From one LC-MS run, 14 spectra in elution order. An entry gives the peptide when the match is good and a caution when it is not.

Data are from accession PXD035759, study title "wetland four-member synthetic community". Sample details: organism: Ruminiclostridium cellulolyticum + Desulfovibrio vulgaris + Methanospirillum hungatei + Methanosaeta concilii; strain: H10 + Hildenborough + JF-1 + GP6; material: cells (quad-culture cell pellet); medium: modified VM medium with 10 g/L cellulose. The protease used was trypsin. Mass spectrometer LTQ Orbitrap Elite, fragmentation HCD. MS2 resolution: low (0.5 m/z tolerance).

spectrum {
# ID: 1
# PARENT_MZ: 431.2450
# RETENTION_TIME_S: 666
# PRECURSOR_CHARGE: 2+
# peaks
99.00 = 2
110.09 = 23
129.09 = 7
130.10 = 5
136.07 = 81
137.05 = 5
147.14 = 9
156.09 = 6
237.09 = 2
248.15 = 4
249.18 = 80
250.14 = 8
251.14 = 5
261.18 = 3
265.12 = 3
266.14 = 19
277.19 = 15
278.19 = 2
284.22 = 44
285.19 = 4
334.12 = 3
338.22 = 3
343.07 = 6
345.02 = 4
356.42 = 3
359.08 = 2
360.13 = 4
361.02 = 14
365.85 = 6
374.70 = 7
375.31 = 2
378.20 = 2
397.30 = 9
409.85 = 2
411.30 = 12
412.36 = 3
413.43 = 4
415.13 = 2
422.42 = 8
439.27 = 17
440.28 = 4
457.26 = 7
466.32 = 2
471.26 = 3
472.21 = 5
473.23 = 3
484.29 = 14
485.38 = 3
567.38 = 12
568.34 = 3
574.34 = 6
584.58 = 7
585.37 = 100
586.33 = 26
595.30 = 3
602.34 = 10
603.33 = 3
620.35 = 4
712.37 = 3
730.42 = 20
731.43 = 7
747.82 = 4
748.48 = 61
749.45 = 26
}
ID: IYTSLHK
Conf.: confident
Close rivals: none close
PTMs: none; Monoisotopic mass: 860.4756 Da; Mass error: -0.2 ppm; Bond coverage: 6 of 6
Fragment assignments:
110.09  Imm-H
129.09  y1-H2O
136.07  Imm-Y
147.14  y1
249.18  a2
266.14  y2-H2O
277.19  b2
284.22  y2
378.20  b3
397.30  y3
422.42  precursor-H2O++
466.32  y4-H2O
484.29  y4
485.38  y4 iso1
567.38  y5-H2O
585.37  y5
586.33  y5 iso1
730.42  y6-H2O
748.48  y6
749.45  y6 iso1

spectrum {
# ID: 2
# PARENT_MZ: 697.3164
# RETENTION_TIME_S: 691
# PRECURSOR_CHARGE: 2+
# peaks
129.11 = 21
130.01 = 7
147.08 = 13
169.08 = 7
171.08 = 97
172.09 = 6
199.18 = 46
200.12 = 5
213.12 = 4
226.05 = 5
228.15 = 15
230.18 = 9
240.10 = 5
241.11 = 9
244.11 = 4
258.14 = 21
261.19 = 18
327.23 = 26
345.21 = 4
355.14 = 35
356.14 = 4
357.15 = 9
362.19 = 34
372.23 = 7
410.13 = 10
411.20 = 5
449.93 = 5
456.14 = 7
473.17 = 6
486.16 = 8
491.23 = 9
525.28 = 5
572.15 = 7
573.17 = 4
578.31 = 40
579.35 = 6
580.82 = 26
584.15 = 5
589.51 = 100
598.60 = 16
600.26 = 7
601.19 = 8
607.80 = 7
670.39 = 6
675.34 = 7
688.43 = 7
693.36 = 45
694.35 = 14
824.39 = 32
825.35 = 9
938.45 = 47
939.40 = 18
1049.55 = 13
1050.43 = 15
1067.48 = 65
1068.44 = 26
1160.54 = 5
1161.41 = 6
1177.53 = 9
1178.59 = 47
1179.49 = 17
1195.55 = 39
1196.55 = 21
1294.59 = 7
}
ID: unknown

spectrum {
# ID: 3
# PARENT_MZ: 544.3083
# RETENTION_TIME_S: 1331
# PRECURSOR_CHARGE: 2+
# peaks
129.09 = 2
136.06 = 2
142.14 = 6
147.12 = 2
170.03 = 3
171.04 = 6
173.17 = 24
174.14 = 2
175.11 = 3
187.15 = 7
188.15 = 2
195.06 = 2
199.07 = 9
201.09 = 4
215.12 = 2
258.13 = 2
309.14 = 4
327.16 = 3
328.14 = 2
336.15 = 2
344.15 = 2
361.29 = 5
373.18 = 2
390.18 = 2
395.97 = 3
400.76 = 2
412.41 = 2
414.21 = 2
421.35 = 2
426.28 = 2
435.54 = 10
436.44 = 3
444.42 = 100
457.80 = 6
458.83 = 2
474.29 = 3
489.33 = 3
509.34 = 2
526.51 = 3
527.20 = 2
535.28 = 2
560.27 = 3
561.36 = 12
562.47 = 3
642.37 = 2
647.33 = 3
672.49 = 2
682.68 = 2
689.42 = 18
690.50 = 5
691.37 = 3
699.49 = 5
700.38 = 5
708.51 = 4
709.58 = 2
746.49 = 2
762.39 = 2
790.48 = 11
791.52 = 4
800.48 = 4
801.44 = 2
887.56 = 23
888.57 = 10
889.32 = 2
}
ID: SLPTQSISVR
Conf.: fairly confident
Close rivals: none close
PTMs: none; Monoisotopic mass: 1086.6033 Da; Mass error: -1.2 ppm; Bond coverage: 7 of 9
Fragment assignments:
173.17  a2
175.11  y1
201.09  b2
361.29  y3
435.54  y8-H2O++
444.42  y8++
474.29  y4
509.34  b5-H2O
527.20  b5
561.36  y5
562.47  y5 iso1
689.42  y6
690.50  y6 iso1
790.48  y7
791.52  y7 iso1
887.56  y8
888.57  y8 iso1

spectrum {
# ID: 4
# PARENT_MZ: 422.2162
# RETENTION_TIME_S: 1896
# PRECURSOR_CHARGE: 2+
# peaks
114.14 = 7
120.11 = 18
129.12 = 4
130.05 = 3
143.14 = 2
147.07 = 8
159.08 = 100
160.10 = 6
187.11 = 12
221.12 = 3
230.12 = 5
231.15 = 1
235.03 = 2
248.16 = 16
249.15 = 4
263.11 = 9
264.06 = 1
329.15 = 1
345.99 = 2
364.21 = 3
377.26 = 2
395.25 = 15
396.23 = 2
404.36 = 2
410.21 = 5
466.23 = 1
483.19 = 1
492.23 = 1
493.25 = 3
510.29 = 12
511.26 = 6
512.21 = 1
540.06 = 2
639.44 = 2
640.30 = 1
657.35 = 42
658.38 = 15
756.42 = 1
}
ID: SVFDFTK
Conf.: confident
Close rivals: none close
PTMs: none; Monoisotopic mass: 842.4174 Da; Mass error: +0.5 ppm; Bond coverage: 5 of 6
Fragment assignments:
120.11  Imm-F
129.12  y1-H2O
147.07  y1
159.08  a2
187.11  b2
230.12  y2-H2O
248.16  y2
395.25  y3
396.23  y3 iso1
493.25  y4-NH3
510.29  y4
639.44  y5-H2O
657.35  y5
658.38  y5 iso1

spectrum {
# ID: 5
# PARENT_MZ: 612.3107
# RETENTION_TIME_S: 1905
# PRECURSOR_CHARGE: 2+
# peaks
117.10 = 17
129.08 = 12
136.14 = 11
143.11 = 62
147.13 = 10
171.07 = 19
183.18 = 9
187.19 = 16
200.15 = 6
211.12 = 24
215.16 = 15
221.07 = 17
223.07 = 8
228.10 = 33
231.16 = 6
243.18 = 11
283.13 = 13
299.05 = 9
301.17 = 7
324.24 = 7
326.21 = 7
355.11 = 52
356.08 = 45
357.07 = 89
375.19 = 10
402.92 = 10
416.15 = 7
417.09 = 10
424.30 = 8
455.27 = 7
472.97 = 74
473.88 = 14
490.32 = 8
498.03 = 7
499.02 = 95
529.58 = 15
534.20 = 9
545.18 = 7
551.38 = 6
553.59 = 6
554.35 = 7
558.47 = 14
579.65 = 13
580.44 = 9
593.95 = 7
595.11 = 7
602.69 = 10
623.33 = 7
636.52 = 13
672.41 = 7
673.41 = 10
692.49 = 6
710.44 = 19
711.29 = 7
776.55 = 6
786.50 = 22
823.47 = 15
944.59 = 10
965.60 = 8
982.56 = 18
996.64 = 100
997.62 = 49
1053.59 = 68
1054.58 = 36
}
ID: AVDDISFTVEK
Conf.: leaning
Close rivals: none close
Fragment assignments:
129.08  y1-H2O
143.11  a2
147.13  y1
171.07  b2
375.19  y3
623.33  y5
692.49  y6-H2O
710.44  y6
711.29  y6 iso1
823.47  y7
1053.59  y9
1054.58  y9 iso1

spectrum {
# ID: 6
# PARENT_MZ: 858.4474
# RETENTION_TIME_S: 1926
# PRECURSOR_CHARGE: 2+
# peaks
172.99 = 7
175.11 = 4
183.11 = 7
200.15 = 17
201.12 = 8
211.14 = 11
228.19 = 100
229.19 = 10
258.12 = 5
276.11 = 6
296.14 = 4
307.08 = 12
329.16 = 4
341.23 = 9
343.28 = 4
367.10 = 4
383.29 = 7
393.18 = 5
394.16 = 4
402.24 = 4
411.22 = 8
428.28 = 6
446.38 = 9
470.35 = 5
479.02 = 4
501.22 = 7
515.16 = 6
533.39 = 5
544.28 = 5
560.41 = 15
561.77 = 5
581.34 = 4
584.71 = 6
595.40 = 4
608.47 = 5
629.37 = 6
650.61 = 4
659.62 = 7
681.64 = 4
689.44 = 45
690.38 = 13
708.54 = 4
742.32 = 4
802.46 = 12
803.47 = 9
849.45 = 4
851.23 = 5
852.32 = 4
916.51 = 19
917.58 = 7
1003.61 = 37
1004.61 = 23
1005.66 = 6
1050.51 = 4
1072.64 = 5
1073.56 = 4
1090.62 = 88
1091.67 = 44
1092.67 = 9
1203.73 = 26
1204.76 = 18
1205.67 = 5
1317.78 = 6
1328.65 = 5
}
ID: none found

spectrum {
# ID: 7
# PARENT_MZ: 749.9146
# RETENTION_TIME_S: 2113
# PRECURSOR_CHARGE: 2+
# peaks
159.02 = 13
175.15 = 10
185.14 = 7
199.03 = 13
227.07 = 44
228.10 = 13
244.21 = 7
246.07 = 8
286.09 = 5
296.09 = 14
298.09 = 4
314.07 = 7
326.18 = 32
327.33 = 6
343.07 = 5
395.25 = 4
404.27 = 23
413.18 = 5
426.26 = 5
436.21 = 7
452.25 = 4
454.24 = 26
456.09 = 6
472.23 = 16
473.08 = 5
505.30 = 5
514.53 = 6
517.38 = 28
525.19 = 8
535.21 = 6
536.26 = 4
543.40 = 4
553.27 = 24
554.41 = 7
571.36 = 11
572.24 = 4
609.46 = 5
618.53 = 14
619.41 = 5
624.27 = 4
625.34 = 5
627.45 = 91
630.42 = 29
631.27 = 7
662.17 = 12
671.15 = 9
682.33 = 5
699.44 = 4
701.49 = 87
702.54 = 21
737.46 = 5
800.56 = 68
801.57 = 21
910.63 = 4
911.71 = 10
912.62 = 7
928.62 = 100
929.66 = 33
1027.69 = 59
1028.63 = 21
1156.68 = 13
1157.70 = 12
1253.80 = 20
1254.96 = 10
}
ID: unidentified

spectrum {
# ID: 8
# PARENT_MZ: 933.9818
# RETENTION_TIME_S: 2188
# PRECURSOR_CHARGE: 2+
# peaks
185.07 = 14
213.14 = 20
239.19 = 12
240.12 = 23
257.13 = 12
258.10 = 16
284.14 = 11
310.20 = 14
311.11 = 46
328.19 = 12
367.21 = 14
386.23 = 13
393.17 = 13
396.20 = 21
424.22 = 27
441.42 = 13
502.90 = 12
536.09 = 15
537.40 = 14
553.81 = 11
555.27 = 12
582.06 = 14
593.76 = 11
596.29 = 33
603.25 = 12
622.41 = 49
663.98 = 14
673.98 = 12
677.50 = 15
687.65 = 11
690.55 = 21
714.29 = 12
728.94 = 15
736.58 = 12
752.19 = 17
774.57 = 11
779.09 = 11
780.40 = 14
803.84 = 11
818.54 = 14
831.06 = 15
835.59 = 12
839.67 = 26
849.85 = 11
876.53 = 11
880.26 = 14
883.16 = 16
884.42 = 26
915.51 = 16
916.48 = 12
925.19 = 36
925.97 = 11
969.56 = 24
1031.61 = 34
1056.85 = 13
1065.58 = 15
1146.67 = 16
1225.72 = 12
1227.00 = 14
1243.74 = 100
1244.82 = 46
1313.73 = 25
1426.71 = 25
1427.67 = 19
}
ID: QQAIIETNPYITQYGK
Conf.: fairly confident
Close rivals: none close
PTMs: none; Monoisotopic mass: 1865.9523 Da; Mass error: -1.8 ppm; Bond coverage: 7 of 15
Fragment assignments:
239.19  b2-H2O
240.12  b2-NH3
257.13  b2
310.20  b3-H2O
311.11  b3-NH3
328.19  b3
367.21  y3
424.22  b4-NH3
441.42  b4
537.40  b5-NH3
596.29  y5
925.19  precursor-H2O++
969.56  y8
1065.58  y9-H2O
1313.73  y11
1426.71  y12
1427.67  y12 iso1

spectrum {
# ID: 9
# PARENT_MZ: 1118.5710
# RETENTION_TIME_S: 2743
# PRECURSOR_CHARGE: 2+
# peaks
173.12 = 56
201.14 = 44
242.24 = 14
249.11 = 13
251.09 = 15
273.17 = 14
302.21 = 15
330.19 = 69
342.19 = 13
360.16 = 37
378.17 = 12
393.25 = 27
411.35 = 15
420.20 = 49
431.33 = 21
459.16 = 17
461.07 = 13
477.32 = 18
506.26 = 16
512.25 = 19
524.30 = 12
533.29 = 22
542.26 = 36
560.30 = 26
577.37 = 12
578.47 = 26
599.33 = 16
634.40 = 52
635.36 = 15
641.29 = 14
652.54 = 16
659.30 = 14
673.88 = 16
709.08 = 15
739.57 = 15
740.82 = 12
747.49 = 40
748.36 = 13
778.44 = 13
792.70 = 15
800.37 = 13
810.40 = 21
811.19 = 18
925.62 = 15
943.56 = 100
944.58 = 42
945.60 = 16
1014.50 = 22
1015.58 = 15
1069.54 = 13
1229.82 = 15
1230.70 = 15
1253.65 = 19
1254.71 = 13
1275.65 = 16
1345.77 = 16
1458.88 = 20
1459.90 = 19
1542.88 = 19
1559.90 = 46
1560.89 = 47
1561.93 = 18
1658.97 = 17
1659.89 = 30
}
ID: no peptide assigned

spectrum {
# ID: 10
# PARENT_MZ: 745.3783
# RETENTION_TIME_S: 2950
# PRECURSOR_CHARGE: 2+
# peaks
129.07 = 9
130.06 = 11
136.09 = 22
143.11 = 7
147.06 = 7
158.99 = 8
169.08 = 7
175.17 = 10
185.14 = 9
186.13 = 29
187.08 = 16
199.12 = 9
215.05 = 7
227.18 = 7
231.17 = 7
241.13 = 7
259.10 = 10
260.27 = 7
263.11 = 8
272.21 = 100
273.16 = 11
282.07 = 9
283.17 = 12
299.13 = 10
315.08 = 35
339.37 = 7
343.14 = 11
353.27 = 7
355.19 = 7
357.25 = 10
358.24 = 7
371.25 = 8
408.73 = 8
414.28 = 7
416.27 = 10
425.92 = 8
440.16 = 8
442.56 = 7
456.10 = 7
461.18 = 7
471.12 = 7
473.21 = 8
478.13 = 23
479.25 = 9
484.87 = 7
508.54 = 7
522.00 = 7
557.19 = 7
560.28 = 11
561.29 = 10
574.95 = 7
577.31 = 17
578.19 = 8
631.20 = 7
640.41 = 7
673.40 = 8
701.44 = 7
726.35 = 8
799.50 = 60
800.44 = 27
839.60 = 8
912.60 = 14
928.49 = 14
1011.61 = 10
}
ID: unidentified

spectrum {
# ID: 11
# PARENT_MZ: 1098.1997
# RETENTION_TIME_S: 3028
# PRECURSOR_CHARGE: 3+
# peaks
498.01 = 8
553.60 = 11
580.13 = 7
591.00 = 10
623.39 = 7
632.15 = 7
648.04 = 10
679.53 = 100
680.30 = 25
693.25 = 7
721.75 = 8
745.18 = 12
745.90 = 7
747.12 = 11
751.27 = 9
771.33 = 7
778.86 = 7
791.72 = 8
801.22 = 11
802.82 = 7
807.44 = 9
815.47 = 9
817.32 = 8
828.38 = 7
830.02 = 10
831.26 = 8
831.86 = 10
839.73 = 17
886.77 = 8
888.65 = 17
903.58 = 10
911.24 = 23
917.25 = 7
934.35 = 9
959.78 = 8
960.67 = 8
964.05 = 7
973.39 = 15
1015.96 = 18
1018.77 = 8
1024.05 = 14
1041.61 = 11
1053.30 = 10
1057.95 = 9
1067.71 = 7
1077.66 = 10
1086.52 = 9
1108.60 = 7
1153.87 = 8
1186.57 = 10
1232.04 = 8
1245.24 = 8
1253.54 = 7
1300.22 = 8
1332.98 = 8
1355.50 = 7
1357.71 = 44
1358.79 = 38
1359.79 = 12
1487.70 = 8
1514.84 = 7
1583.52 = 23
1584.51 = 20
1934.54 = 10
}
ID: none found

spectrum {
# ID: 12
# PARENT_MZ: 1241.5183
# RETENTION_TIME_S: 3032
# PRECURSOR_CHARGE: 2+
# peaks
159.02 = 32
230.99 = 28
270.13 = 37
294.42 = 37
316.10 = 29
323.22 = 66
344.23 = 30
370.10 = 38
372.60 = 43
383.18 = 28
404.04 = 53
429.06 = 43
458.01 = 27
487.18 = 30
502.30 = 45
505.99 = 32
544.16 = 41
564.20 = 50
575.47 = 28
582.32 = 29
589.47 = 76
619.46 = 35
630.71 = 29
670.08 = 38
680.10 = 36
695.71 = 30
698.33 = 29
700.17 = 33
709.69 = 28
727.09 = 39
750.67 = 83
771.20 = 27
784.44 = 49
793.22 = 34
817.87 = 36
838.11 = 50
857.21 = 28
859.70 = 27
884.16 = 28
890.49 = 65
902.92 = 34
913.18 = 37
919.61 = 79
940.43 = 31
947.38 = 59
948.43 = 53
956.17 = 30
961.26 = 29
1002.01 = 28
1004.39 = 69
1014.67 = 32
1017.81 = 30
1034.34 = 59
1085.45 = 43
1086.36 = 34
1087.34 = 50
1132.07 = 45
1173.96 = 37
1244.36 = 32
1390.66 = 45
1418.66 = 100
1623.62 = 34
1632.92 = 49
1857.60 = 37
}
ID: no confident match

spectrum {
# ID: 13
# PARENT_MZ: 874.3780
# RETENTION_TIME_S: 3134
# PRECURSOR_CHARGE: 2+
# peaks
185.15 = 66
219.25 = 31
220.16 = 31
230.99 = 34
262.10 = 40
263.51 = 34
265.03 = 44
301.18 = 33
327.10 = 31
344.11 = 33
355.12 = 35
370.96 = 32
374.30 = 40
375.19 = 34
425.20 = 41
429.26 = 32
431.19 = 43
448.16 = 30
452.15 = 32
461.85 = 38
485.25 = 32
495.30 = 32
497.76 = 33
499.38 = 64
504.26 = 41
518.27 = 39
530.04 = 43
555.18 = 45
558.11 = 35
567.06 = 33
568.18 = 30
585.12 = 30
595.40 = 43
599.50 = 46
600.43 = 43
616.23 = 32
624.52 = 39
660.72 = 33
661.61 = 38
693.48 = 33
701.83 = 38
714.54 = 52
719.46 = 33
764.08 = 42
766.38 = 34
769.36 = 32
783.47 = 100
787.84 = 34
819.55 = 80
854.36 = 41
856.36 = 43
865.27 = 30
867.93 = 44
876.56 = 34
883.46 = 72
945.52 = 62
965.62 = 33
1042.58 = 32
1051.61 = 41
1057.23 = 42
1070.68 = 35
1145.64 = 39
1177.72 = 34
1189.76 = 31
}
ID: none found

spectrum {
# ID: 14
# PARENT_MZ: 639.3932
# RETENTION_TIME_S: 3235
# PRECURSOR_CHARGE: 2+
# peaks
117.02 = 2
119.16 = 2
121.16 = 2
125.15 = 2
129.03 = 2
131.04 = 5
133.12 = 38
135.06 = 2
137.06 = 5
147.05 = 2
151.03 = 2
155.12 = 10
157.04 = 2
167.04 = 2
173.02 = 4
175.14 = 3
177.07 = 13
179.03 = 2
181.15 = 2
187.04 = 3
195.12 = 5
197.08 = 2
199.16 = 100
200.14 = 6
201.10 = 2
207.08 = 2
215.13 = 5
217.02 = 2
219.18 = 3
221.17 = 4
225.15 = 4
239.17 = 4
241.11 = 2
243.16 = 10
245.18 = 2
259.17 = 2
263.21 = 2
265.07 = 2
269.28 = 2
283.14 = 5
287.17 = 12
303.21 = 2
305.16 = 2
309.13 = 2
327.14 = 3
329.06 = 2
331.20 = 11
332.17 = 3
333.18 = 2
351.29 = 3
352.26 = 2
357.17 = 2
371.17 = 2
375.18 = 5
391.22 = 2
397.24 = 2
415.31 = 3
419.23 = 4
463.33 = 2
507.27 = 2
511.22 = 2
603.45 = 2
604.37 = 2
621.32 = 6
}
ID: no peptide assigned